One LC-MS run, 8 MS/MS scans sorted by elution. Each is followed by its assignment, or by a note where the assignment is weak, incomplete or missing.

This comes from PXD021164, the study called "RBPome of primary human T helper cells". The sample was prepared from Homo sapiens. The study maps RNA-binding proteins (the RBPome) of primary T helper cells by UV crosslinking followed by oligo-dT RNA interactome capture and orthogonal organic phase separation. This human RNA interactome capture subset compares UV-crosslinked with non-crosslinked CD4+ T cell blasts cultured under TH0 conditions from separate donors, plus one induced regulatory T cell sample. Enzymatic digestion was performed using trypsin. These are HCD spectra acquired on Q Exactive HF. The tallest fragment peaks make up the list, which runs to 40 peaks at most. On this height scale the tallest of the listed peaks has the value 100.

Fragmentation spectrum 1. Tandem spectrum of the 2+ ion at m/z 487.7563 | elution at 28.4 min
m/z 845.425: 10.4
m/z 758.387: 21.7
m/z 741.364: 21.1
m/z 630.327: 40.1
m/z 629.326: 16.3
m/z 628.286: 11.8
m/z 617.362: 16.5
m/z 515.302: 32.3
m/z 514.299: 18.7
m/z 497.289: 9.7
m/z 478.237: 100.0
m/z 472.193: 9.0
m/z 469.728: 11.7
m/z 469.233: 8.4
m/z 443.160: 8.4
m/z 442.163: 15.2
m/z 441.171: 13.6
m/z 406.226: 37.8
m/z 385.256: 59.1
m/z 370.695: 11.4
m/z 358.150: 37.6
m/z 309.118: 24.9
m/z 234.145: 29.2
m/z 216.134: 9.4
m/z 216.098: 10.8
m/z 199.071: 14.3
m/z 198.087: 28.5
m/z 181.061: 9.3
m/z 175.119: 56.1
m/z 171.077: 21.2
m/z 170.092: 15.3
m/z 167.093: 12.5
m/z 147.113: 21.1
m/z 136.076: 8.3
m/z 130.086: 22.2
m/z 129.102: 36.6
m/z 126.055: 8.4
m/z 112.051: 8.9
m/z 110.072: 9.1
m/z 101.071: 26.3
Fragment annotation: 147.113 y1+ | 234.145 y2+ | 617.362 y6+ | 406.226 y7++ | 358.150 b2+ | 472.193 b3+ | 628.286 b5+ | 741.364 b6+ | 129.102 y1-H2O+ | 130.086 y1-NH3+ | 216.134 y2-H2O+ | 110.072 imm H | 136.076 imm Y
Peptide call: YH[Carbamidomethyl]NVGLSK (0.75); else none of these (0.25)

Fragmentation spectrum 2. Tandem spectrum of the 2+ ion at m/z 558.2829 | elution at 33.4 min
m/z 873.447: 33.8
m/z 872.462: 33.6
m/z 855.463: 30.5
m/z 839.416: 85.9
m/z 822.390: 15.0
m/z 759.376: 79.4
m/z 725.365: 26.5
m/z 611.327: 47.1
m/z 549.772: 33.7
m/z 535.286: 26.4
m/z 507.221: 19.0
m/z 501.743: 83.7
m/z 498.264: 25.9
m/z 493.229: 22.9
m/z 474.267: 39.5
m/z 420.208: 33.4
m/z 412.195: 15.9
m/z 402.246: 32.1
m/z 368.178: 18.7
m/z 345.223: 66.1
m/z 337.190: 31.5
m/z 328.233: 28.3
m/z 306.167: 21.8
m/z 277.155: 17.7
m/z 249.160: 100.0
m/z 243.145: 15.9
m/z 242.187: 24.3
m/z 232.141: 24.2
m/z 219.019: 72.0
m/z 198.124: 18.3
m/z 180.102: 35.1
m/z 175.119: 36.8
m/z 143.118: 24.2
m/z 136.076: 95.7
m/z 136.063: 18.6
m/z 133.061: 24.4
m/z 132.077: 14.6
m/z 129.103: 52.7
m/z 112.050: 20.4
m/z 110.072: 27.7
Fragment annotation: 175.119 y1+ | 474.267 y3+ | 611.327 y4+ | 306.167 y4++ | 725.365 y5+ | 839.416 y6+ | 420.208 y6++ | 501.743 y7++ | 277.155 b2+ | 822.390 y6-NH3+ | 493.229 y7-NH3++ | 249.160 a2+ | 549.772 p-NH3++ | 110.072 imm H | 136.076 imm Y
Peptide call: LYNNHE[Carbamidomethyl]IR (0.50); else none of these (0.50)

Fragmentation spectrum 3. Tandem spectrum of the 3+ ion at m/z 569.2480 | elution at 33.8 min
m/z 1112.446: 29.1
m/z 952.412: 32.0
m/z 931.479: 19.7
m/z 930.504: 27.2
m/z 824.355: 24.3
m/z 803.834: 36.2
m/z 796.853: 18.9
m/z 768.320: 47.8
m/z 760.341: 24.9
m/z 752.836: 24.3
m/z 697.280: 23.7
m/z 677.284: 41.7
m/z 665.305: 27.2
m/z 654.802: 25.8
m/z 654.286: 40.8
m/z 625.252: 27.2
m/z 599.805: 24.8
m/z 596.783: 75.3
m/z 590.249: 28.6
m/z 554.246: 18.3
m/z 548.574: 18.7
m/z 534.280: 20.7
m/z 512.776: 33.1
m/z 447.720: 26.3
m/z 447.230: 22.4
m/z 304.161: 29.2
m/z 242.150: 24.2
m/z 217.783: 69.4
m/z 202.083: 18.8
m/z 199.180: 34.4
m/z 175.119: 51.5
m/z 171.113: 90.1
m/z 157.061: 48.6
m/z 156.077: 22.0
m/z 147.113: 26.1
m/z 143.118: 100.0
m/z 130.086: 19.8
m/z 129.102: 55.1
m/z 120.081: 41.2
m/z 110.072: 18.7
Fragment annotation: 175.119 y1+ | 590.249 y6+ | 677.284 y7+ | 824.355 y8+ | 952.412 y10+ | 1112.446 y11+ | 625.252 y12++ | 697.280 y14++ | 768.320 y16++ | 803.834 y17++ | 171.113 b2+ | 242.150 b3+ | 143.118 a2+ | 110.072 imm H | 120.081 imm F
Peptide call: VAAASGHC[Carbamidomethyl]GAFSGSD[Dehydrated]SSR (0.45); else VAAASGHC[Carbamidomethyl]GAFSGS[Dehydrated]DSSR (0.15); else VAAASGHC[Carbamidomethyl]GAFSGSDSS[Dehydrated]R (0.15); else VAAASGHC[Carbamidomethyl]GAFSGSDS[Dehydrated]SR (0.15)
Same sequence; the site is what is uncertain.

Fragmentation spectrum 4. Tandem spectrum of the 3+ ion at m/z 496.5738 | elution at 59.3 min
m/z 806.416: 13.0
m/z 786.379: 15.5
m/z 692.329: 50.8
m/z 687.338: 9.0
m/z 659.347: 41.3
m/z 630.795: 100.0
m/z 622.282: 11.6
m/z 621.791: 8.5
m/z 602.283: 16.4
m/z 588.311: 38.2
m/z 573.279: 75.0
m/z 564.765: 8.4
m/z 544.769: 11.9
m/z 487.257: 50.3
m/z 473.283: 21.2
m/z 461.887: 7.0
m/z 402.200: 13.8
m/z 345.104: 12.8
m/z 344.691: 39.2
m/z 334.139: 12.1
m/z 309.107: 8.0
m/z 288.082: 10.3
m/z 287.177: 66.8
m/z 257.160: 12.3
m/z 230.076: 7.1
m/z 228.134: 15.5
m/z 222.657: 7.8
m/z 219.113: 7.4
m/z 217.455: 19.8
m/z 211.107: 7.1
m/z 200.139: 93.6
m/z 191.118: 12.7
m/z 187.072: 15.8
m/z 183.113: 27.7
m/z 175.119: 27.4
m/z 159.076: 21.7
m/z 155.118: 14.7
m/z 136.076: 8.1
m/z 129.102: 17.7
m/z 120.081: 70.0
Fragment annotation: 175.119 y1+ | 222.657 y3++ | 287.177 y4++ | 344.691 y5++ | 402.200 y6++ | 487.257 y8++ | 573.279 y9++ | 630.795 y10++ | 687.338 y11++ | 228.134 b2+ | 786.379 y6-NH3+ | 564.765 y9-NH3++ | 621.791 y10-H2O++ | 622.282 y10-NH3++ | 211.107 b2-NH3+ | 200.139 a2+ | 230.076 int(D[Carbamidomethyl]G) | 288.082 int(DD[Carbamidomethyl]) | 345.104 int(DD[Carbamidomethyl]G)
Peptide call: NLDD[Carbamidomethyl]GIDDERLR (0.65); else NLD[Carbamidomethyl]DGIDDERLR (0.10); else none of these (0.25)
Same sequence; the site is what is uncertain.

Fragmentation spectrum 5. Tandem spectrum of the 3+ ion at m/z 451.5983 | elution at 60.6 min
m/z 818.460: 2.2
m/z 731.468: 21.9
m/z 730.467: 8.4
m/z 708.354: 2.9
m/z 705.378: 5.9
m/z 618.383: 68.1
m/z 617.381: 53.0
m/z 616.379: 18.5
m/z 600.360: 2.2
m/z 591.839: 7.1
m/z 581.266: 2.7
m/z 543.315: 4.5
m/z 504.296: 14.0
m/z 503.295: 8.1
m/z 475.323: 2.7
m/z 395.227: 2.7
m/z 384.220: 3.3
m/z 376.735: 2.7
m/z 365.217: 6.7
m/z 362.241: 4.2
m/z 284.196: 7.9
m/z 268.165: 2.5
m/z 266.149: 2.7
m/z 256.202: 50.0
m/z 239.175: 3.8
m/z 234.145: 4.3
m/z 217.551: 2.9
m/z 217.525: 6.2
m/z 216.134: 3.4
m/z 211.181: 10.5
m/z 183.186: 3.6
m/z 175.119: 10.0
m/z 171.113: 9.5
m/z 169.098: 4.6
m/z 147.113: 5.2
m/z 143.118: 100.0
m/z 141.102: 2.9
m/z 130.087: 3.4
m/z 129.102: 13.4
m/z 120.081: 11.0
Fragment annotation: 147.113 y1+ | 362.241 y3+ | 475.323 y4+ | 705.378 y6+ | 818.460 y7+ | 543.315 y10++ | 591.839 y11++ | 171.113 b2+ | 268.165 b3+ | 365.217 b4+ | 129.102 y1-H2O+ | 130.087 y1-NH3+ | 143.118 a2+ | 266.149 int(APP) | 284.196 int(AVL)
Peptide call: VAPPAVLN[Deamidated]DISKK (0.90)

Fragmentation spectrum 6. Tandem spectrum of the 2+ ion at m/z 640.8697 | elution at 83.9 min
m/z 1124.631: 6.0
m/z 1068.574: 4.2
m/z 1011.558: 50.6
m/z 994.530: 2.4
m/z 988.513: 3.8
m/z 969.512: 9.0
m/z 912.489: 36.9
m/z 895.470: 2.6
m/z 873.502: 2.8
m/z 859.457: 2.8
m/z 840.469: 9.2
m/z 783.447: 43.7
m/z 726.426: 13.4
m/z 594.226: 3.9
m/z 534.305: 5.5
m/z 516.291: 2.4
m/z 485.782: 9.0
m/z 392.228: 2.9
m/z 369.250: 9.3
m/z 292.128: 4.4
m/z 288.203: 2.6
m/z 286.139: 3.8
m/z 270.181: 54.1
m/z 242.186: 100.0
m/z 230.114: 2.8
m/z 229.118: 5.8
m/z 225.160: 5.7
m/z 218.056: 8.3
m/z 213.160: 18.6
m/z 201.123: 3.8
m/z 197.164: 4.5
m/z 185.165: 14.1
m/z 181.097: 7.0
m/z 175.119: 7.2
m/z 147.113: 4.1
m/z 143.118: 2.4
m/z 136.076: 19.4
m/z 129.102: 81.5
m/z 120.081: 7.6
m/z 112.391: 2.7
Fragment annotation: 175.119 y1+ | 288.203 y2+ | 516.291 y4+ | 726.426 y6+ | 783.447 y7+ | 392.228 y7++ | 912.489 y8+ | 1011.558 y9+ | 270.181 b2+ | 369.250 b3+ | 895.470 y8-NH3+ | 994.530 y9-NH3+ | 129.102 a1+ | 242.186 a2+ | 185.165 int(LV-CO) | 201.123 int(VE-CO) | 213.160 int(LV) | 229.118 int(VE) | 286.139 int(VEG)
Peptide call: [Carbamidomethyl]-VLVEGPLNNLR (0.60); else none of these (0.40)

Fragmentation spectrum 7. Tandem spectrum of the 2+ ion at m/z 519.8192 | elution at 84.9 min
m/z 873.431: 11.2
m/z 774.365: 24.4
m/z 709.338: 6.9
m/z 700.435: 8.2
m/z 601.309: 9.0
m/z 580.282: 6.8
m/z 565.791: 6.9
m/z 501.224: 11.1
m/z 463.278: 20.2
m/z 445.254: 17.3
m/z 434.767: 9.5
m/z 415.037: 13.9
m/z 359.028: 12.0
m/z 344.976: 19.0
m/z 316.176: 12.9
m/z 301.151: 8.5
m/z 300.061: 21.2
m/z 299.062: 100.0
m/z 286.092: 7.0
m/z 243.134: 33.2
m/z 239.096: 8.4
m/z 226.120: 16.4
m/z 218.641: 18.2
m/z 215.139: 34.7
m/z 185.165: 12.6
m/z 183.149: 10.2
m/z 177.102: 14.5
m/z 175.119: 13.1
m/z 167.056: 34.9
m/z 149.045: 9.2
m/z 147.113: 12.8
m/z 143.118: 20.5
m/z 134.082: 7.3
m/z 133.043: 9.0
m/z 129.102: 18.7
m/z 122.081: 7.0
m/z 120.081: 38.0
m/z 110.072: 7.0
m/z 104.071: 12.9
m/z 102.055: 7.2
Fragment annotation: 175.119 y1+ | 700.435 y5+ | 463.278 y7++ | 183.149 a2+
Peptide call: IPQLLLE[Carbamidomethyl]R (0.35); else none of these (0.65)

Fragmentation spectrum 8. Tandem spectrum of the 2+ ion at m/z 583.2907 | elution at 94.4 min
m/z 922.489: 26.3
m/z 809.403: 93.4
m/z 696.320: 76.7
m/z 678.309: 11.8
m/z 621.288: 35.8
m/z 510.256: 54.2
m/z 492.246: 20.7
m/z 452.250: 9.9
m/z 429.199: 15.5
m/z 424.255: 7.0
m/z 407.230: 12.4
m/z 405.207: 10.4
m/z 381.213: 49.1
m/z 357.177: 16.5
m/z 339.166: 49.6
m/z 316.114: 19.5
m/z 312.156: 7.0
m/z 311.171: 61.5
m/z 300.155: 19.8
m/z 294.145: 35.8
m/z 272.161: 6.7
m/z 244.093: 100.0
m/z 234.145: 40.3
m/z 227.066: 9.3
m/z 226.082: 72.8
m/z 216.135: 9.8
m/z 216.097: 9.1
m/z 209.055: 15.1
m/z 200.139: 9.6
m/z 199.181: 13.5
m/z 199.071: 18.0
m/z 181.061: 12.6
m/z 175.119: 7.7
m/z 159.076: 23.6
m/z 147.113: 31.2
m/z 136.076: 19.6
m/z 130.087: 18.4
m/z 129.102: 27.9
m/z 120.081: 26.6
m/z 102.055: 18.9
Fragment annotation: 147.113 y1+ | 234.145 y2+ | 381.213 y3+ | 510.256 y4+ | 696.320 y5+ | 809.403 y6+ | 405.207 y6++ | 922.489 y7+ | 244.093 b2+ | 357.177 b3+ | 129.102 y1-H2O+ | 130.087 y1-NH3+ | 216.135 y2-H2O+ | 492.246 y4-H2O+ | 678.309 y5-H2O+ | 226.082 b2-H2O+ | 227.066 b2-NH3+ | 339.166 b3-H2O+ | 452.250 b4-H2O+ | 102.055 a1+ | 216.097 a2+ | 272.161 int(LE[Carbamidomethyl]-CO) | 300.155 int(LE[Carbamidomethyl]) | 316.114 int(E[Carbamidomethyl]E) | 429.199 int(LE[Carbamidomethyl]E) | 120.081 imm F
Peptide call: ENILE[Carbamidomethyl]EFSK (0.75); else none of these (0.25)